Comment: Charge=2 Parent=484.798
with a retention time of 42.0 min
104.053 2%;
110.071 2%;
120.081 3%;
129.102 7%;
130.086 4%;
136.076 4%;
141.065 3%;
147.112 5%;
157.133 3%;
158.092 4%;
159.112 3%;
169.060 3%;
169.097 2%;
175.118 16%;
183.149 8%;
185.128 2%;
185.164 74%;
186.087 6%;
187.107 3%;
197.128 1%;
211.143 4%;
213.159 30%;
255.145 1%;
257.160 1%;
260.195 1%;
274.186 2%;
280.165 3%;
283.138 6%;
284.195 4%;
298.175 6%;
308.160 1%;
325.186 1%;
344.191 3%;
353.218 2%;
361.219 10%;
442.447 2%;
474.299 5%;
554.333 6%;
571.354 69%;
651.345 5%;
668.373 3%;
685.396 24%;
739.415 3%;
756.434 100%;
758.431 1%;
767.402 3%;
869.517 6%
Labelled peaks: {"175.118": "y1 +R", "274.186": "y2 +V", "361.219": "y3 +S", "474.299": "y4 +I", "571.354": "y5 +P", "685.396": "y6 +N", "756.434": "y7 +A", "869.517": "y8 +I", "213.159": "b2 +VI", "284.195": "b3 +A", "158.092": "y1-NH3", "257.160": "y2-NH3", "344.191": "y3-NH3", "554.333": "y5-NH3", "668.373": "y6-NH3", "185.164": "a2", "157.133": "int(IA-CO)", "159.112": "int(SV-CO)", "169.097": "int(SV-H2O)", "183.149": "int(PI-CO)", "185.128": "int(IA)", "186.087": "int(AN)", "187.107": "int(SV)", "211.143": "int(PI)", "280.165": "int(PIS-H2O)", "283.138": "int(ANP)", "298.175": "int(PIS)", "325.186": "int(NPI)"}
Call: VIANPISVR
Certainty: near certain
Close rivals: none
Modified residues: none | Formula: C43H77N13O12 | Monoisotopic mass: 967.5815 Da | Intensity explained: 88% | Cleavages seen: 8 of 8 | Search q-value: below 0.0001 | Measured neutral mass: 967.581 Da | Order not fixed by the main ion series: none

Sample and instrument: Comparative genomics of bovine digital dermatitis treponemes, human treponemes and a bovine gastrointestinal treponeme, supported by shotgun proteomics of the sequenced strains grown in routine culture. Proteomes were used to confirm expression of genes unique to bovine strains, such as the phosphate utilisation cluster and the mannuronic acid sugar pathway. The sample: material: cell pellet. The peptides result from digestion with trypsin. Instrument for these spectra: Q Exactive.